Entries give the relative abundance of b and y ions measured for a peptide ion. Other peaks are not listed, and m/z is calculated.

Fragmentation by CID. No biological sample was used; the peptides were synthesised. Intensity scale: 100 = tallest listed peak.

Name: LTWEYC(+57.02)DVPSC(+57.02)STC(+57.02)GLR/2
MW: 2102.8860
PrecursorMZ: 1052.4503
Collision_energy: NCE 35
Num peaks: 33
345.224 1 y3
401.218 1 b3
505.255 2 y4
519.229 1 y9++
530.261 2 b4
606.303 4 y5
626.276 1 y11++
693.324 6 b5
693.335 6 y6
706.292 1 y12++
787.823 1 y13++
852.345 2 y14++
853.355 7 b6
853.365 7 y7
940.398 4 y8
945.384 7 y15++
968.382 7 b7
995.908 5 y16++
1037.450 100 y9
1067.450 8 b8
1136.519 6 y10
1164.503 1 b9
1251.535 5 b10
1251.546 5 y11
1411.566 9 b11
1411.576 9 y12
1498.598 1 b12
1574.640 4 y13
1599.645 1 b13
1703.682 1 y14
1759.676 1 b14
1929.782 3 b16
1990.809 1 y16

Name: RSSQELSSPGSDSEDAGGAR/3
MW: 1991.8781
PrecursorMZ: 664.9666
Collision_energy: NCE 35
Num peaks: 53
216.122 1 y5++
230.119 1 b4++
244.140 1 b2
246.156 1 y2
294.640 1 b5++
303.178 2 y3
331.172 1 b3
338.156 1 y7++
351.182 5 b6++
360.199 10 y4
381.672 1 y8++
394.698 5 b7++
431.236 8 y5
438.215 4 b8++
439.186 1 y9++
459.231 3 b4
482.702 1 y10++
486.741 2 b9++
511.213 1 y11++
515.252 4 b10++
546.263 17 y6
558.768 7 b11++
559.739 100 y12++
588.274 13 b5
603.255 22 y13++
616.281 10 b12++
646.771 23 y14++
675.306 9 y7
701.358 15 b6
703.313 4 y15++
724.318 16 b14++
762.338 15 y8
767.834 1 y16++
781.832 9 b15++
788.390 19 b7
817.350 19 b16++
831.864 1 y17++
845.861 9 b17++
875.380 79 y18++
875.422 79 b8
877.365 22 y9
909.890 6 b19++
918.896 1 y19++
964.397 5 y10
972.474 1 b9
1021.418 6 y11
1029.496 3 b10
1116.528 1 b11
1118.471 27 y12
1205.503 3 y13
1231.555 1 b12
1292.535 2 y14
1318.587 1 b13

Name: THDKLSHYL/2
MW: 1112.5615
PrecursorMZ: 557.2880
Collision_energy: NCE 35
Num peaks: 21
239.114 31 b2
260.132 1 y4++
295.165 18 y2
298.164 6 b5++
341.680 1 b6++
354.141 13 b3
410.209 15 b7++
432.224 7 y3
438.235 1 y7++
482.236 17 b4
491.741 100 b8++
506.764 19 y8++
519.256 8 y4
595.320 5 b5
632.340 6 y5
682.352 5 b6
760.435 14 y6
819.411 22 b7
875.462 42 y7
982.474 1 b8
1012.521 1 y8

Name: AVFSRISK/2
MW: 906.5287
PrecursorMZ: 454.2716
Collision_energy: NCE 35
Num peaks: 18
147.113 4 y1
171.113 15 b2
234.145 6 y2
281.161 1 b5++
318.181 2 b3
337.703 1 b6++
347.229 3 y3
369.219 88 y6++
381.219 1 b7++
405.213 1 b4
418.753 20 y7++
503.330 4 y4
561.314 6 b5
590.362 26 y5
674.398 14 b6
737.430 100 y6
761.430 19 b7
836.499 1 y7

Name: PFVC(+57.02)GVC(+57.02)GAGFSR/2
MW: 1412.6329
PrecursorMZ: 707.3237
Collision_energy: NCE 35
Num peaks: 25
245.128 23 b2
262.151 16 y2
344.197 23 b3
409.219 14 y3
427.203 2 y8++
455.714 6 y9++
466.241 23 y4
504.228 100 b4
537.278 48 y5
561.249 22 b5
585.263 45 y11++
594.299 80 y6
660.317 37 b6
754.330 53 y7
820.348 15 b7
853.398 19 y8
877.370 2 b8
910.420 86 y9
948.407 11 b9
1005.428 10 b10
1070.451 93 y10
1152.496 12 b11
1169.519 56 y11
1239.529 33 b12
1316.587 14 y12

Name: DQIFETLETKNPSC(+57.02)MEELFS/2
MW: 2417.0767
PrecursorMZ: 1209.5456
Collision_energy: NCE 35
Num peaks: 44
357.177 3 b3
366.202 1 y3
495.245 3 y4
504.245 4 b4
603.306 3 b10++
624.288 4 y5
633.288 2 b5
660.328 1 b11++
671.294 2 y11++
721.818 3 y12++
734.336 16 b6
752.370 4 b13++
755.328 6 y6
786.339 2 y13++
832.385 3 b14++
842.881 2 y14++
847.420 25 b7
893.405 4 y15++
897.906 8 b15++
915.359 7 y7
962.427 21 b16++
976.462 40 b8
1002.391 9 y8
1026.948 46 b17++
1031.461 5 y17++
1077.510 56 b9
1083.490 95 b18++
1088.003 8 y18++
1099.443 60 y9
1152.032 17 y19++
1157.024 100 b19++
1213.486 1 y10
1319.648 70 b11
1341.581 27 y11
1416.701 6 b12
1442.629 29 y12
1503.733 12 b13
1571.672 14 y13
1663.763 14 b14
1684.756 4 y14
1785.803 5 y15
1794.804 10 b15
1914.846 3 y16
1923.846 13 b16

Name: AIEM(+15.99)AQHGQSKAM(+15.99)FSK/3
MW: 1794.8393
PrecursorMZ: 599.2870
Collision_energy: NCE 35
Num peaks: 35
185.128 4 b2
191.110 1 y3++
234.145 1 y2
300.147 1 y5++
314.171 3 b3
364.194 1 y6++
381.213 2 y3
399.184 3 b7++
407.710 2 y7++
427.695 2 b8++
461.206 3 b4
491.724 5 b9++
500.250 6 y9++
528.249 12 y4
532.244 29 b5
535.240 11 b10++
568.779 13 y10++
632.809 7 y11++
634.806 3 b12++
660.302 3 b6
668.327 16 y12++
727.381 2 y6
741.845 26 y13++
781.858 3 b14++
797.361 27 b7
806.366 100 y14++
814.413 3 y7
825.374 9 b15++
854.383 2 b8
942.471 3 y8
982.441 2 b9
999.493 1 y9
1069.473 4 b10
1136.552 1 y10
1415.641 1 b13

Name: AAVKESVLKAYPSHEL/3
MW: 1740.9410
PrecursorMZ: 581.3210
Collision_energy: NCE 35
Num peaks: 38
242.150 7 b3
243.121 18 y4++
250.147 1 b5++
261.145 3 y2
291.648 4 y5++
343.198 2 b7++
370.245 3 b4
373.179 2 y6++
398.203 15 y3
463.787 12 b9++
472.745 17 y8++
485.235 59 y4
499.287 28 b5
499.306 28 b10++
582.288 1 y5
586.320 3 b6
622.338 8 y11++
629.364 3 b12++
672.880 14 b13++
685.388 36 b7
686.859 25 y12++
741.409 100 b14++
745.352 45 y6
750.906 45 y13++
798.472 50 b8
800.441 29 y14++
816.389 47 y7
835.959 1 y15++
926.567 8 b9
944.484 8 y8
997.604 1 b10
1057.568 1 y9
1156.636 1 y10
1160.667 2 b11
1243.668 1 y11
1257.720 1 b12
1344.752 1 b13
1372.711 1 y12

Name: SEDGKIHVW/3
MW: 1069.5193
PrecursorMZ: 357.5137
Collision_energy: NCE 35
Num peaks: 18
205.097 18 y1
217.082 29 b2
221.116 2 y3++
259.116 2 b5++
277.658 3 y4++
304.166 9 y2
332.109 20 b3
370.216 62 y6++
384.188 11 b7++
389.130 1 b4
427.730 100 y7++
433.722 14 b8++
441.224 3 y3
492.251 22 y8++
517.225 1 b5
554.309 3 y4
682.404 1 y5
767.368 2 b7

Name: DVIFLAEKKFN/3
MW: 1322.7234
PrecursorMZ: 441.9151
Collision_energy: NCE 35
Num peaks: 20
133.061 1 y1
215.103 100 b2
268.663 1 y4++
280.129 1 y2
328.187 15 b3
333.184 1 y5++
368.703 4 y6++
408.224 2 y3
425.245 23 y7++
475.255 1 b4
536.319 1 y4
588.339 2 b5
596.342 4 b10++
604.856 1 y10++
659.376 1 b6
665.362 1 y5
736.399 1 y6
788.419 1 b7
849.483 1 y7
916.514 1 b8

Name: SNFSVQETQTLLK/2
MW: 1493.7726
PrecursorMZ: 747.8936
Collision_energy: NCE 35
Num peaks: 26
260.197 3 y2
349.151 6 b3
352.221 1 y6++
373.281 3 y3
436.183 4 b4
474.329 7 y4
480.772 1 y8++
530.306 1 y9++
535.251 15 b5
573.822 1 y10++
602.387 6 y5
647.356 71 y11++
663.310 4 b6
703.435 17 y6
704.378 5 y12++
792.352 4 b7
832.477 24 y7
893.400 1 b8
960.536 100 y8
1021.458 3 b9
1059.604 19 y9
1122.506 2 b10
1146.636 22 y10
1235.590 4 b11
1293.705 4 y11
1348.674 7 b12

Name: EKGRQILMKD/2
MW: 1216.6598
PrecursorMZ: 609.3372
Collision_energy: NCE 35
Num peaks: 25
258.145 1 b2
262.140 22 y2
300.167 1 b5++
310.178 1 y5++
315.166 1 b3
356.709 1 b6++
374.207 1 y6++
393.180 16 y3
413.251 6 b7++
471.267 3 b4
478.771 22 b8++
480.768 3 y8++
506.264 10 y4
542.818 100 b9++
544.816 29 y9++
599.326 5 b5
619.348 1 y5
712.410 19 b6
747.407 1 y6
825.494 55 b7
903.508 1 y7
956.535 78 b8
960.530 12 y8
1084.630 1 b9
1088.625 1 y9

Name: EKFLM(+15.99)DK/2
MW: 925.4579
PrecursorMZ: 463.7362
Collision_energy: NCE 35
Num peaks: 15
147.113 12 y1
258.145 6 b2
262.140 11 y2
333.170 2 b5++
335.167 3 y5++
390.683 8 b6++
399.215 38 y6++
405.213 12 b3
409.175 28 y3
518.297 2 b4
522.259 27 y4
665.333 3 b5
669.328 100 y5
780.360 23 b6
797.423 10 y6